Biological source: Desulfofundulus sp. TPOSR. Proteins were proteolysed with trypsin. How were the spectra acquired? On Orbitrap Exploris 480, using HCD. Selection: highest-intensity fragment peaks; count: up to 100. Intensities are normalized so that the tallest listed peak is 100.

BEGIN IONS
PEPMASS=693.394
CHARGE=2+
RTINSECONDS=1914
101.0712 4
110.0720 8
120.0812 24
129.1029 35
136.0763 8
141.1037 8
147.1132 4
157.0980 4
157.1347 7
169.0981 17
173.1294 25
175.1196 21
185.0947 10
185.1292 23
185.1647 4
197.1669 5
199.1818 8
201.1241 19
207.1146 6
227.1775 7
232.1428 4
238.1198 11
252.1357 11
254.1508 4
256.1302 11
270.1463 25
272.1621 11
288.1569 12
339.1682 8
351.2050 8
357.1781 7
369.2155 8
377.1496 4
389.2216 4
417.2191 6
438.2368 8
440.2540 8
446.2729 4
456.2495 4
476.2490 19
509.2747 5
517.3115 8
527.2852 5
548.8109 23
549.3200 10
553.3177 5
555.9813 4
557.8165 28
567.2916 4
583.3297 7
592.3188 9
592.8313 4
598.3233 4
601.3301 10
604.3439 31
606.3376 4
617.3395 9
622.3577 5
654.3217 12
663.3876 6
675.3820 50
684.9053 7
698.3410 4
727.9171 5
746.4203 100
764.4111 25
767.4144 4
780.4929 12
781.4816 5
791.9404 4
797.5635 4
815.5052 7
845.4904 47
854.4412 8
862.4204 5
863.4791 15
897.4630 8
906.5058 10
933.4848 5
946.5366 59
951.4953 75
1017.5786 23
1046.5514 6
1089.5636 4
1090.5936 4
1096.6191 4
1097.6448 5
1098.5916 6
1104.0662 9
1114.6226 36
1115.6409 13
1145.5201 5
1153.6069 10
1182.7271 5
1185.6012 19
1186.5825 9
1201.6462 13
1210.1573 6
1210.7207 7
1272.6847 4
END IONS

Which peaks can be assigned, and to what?
- PA-CO internal, 141.10
- SP-CO internal, 157.10
- a2, 157.13
- PA internal, 169.10
- TV-CO internal, 173.13
- y1, 175.12
- SP internal, 185.09
- b2, 185.13
- TV internal, 201.12
- y2, 232.14
- ASP-H2O internal, 238.12
- PAT-H2O internal, 252.14
- b3-H2O, 254.15
- ASP internal, 256.13
- PAT internal, 270.15
- b3, 272.16
- b4-H2O, 351.21
- SPAT internal, 357.18
- b4, 369.22
- b5, 440.25
- y4, 446.27
- y5, 517.31
- y12-H2O²⁺, 548.81
- y12²⁺, 557.82
- y13-H2O²⁺, 592.32
- y13²⁺, 601.33
- y6, 604.34
- b7-H2O, 622.36
- y7, 675.38
- y8, 746.42
- y9, 845.49
- y10, 946.54
- y11, 1017.58
- y12-H2O, 1096.62
- y12, 1114.62
- y13, 1201.65
- y14, 1272.68

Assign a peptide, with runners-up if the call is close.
{"LASPATVAASALTGR": "99%"}